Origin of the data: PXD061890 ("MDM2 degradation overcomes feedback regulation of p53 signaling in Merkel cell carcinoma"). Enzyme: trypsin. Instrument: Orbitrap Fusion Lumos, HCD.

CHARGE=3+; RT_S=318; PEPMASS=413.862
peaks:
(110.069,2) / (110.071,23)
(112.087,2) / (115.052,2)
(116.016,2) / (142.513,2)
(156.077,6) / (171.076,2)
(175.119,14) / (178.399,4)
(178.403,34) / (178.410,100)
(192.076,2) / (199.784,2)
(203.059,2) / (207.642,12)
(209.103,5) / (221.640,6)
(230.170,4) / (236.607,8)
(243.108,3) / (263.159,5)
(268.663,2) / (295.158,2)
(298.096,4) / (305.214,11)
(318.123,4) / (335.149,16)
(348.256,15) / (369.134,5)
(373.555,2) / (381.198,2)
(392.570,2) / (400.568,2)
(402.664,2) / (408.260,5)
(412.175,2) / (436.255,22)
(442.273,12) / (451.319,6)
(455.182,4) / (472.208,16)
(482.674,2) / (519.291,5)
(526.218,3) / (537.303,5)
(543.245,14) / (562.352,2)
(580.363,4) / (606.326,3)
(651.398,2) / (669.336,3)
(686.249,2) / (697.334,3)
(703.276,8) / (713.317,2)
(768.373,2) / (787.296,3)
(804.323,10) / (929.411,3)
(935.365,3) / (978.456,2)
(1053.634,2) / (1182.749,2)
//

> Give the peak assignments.
175.119 (y(1) +R); 335.149 (y(2) +C(cam)); 472.208 (y(3) +H); 236.607 (y(3)++); 543.245 (y(4) +A); 703.276 (y(5) +C(cam)); 804.323 (y(6) +T); 402.664 (y(6)++); 436.255 (b(1) +(tmtpro)-M); 537.303 (b(2) +T); 697.334 (b(3) +C(cam)); 768.373 (b(4) +A); 318.123 (y(2)-NH3); 455.182 (y(3)-NH3); 526.218 (y(4)-NH3); 686.249 (y(5)-NH3); 787.296 (y(6)-NH3); 519.291 (b(2)-H2O); 408.260 (a(1)); 669.336 (a(3)); 369.134 (internal C(cam)AH); 110.071 (H immonium); 112.087 (R-NH3 immonium); 305.214 (cleaved tag)

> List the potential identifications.
(tmtpro)-MTC(cam)AHC(cam)R - 0.99

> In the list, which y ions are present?
y1, y2, y3, y4, y5 and y6.

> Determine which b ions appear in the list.
b1, b2, b3 and b4.

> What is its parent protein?
Zinc finger MYM-type protein 3 (ZMYM3, Q14202), residues 309 to 315.